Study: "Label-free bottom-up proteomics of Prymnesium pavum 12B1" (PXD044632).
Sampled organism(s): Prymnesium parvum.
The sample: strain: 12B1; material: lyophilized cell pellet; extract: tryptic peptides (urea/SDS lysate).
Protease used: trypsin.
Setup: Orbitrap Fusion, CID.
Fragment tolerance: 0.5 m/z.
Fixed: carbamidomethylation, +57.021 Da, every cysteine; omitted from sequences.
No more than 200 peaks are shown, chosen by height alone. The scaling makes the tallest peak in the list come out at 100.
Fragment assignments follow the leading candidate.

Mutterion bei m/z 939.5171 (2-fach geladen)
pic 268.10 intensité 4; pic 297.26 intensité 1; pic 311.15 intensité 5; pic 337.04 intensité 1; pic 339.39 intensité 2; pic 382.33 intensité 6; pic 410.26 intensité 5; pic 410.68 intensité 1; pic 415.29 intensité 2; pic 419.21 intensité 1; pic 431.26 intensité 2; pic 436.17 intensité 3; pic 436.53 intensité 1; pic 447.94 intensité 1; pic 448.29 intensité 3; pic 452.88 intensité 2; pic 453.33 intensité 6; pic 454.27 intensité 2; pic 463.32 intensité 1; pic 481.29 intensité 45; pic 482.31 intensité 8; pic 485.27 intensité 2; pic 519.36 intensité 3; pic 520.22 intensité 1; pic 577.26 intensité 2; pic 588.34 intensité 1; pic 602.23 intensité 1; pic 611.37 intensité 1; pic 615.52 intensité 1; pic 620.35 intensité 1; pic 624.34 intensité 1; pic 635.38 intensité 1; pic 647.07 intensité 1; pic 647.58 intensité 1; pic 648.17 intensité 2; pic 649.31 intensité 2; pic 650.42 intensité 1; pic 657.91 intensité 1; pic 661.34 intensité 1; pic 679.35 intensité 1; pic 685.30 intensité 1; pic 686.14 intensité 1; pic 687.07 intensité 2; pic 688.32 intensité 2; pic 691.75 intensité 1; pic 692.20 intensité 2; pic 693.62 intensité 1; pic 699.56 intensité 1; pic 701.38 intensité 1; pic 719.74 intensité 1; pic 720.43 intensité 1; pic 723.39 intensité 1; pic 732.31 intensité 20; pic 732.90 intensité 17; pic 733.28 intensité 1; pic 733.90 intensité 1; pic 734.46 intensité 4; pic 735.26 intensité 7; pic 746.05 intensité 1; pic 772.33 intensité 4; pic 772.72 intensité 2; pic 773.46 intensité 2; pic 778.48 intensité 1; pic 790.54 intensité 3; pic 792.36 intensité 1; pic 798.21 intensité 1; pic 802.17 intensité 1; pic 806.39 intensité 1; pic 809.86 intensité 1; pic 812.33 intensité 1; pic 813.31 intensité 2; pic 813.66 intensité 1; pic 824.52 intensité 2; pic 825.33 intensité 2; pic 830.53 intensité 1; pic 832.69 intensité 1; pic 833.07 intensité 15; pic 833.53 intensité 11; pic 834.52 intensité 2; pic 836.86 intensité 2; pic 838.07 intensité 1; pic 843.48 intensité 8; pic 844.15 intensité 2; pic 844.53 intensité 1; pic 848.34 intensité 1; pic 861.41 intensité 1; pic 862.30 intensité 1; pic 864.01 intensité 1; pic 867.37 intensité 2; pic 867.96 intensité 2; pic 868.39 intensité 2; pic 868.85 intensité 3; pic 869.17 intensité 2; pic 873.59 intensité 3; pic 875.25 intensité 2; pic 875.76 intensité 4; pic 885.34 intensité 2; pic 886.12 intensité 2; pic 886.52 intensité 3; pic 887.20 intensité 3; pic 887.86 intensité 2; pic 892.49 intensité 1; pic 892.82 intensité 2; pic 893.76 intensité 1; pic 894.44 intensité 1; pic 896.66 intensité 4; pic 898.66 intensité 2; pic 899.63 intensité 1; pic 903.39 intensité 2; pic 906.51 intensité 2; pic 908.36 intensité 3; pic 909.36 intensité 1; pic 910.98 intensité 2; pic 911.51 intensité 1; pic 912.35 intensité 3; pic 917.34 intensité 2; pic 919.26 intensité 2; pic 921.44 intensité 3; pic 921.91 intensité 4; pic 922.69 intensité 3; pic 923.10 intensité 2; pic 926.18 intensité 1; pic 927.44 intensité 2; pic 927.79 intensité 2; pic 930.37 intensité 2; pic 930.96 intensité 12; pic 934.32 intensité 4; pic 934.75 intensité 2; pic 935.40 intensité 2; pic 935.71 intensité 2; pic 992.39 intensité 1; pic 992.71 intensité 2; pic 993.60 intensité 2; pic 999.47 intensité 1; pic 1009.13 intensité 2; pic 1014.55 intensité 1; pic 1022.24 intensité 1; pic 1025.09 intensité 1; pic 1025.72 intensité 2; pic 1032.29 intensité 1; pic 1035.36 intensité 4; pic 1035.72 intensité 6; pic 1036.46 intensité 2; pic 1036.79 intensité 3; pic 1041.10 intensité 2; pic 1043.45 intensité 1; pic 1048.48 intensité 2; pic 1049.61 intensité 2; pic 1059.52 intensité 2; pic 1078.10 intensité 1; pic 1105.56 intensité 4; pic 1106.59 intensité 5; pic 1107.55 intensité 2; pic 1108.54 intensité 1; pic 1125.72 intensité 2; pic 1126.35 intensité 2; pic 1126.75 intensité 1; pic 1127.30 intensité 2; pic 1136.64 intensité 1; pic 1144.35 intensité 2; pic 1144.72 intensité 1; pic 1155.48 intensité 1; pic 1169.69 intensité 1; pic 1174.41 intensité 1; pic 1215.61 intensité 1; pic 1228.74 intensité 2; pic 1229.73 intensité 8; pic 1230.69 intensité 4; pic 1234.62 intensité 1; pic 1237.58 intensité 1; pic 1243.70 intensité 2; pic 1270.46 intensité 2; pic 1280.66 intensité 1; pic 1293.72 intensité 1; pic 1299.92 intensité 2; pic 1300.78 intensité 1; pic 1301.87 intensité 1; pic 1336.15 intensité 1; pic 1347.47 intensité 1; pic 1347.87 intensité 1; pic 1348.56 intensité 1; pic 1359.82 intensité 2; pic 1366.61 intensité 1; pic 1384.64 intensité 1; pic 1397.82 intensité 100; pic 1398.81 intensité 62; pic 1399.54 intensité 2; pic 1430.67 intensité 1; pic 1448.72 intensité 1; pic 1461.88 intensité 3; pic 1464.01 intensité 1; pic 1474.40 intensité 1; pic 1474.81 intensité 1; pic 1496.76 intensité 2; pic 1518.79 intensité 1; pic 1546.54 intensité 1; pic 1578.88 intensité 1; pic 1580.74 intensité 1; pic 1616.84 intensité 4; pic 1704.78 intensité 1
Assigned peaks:
886.52	y8
1229.73	y11 +PFV
1397.82	y13 +PA
833.07	y16²⁺ +PAV
311.15	b4
382.33	b5 +A
481.29	b6 +V
649.31	b8 +PA
992.71	b11 +PFV
453.33	a6
482.31	b6+i
650.42	b8+i
1230.69	y11+i
1398.81	y13+i
Call: AAAPAVPAPFVPVLTAEEK (confidence 90%)
PTMs: none
Chemical formula: C88H140N20O25
Monoisotopic mass: 1877.0299 Da
Precursor mass error: -5.4 ppm
Intensity explained: 40%
Cleavages seen: 6 of 18
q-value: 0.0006
Protein: Uncharacterized protein (AB1Y20_023301, A0AB34JDH2)
Location: 135-153
Measured neutral mass: 1877.020 Da